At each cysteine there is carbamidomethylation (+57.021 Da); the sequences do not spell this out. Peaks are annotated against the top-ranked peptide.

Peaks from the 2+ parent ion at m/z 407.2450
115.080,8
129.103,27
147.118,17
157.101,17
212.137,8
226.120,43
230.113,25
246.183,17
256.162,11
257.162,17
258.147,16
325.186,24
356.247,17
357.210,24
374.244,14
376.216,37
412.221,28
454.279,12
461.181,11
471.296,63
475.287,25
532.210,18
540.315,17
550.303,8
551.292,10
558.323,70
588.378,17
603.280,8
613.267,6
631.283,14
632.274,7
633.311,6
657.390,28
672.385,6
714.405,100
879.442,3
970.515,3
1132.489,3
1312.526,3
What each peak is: 246.183: y2, 374.244: y3, 471.296: y4, 558.323: y5, 657.390: y6, 714.405: y7, 256.162: b3, 357.210: y3-NH3, 540.315: y5-H2O, 325.186: b4-H2O, 550.303: b6-H2O, 551.292: b6-NH3, 129.103: a2, 226.120: internal-PQ, 412.221: internal-VSPQ
Top hit: VGVSPQVK
Probability: 0.99
Formula: C36H64N10O11
Calculated monoisotopic mass: 812.4756 Da
Intensity explained: 62%
Cleavages seen: 6 of 7
Precursor neutral mass: 812.475 Da
Residues the ladder does not order: V7-K8

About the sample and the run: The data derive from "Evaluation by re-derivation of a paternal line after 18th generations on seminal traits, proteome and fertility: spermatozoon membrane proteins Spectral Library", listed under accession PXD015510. The sample was prepared from Oryctolagus cuniculus cuniculus. Pooled sperm membrane protein extracts resolved by 1D SDS-PAGE, 5 gel slices in-gel trypsin digested; nanoLC C18 30-min gradient on TripleTOF 5600, data-dependent acquisition for SWATH spectral library. Sample details: strain: paternal line R; material: spermatozoa. The proteins underwent trypsin digestion. The experiment used TripleTOF 5600 as its mass spectrometer.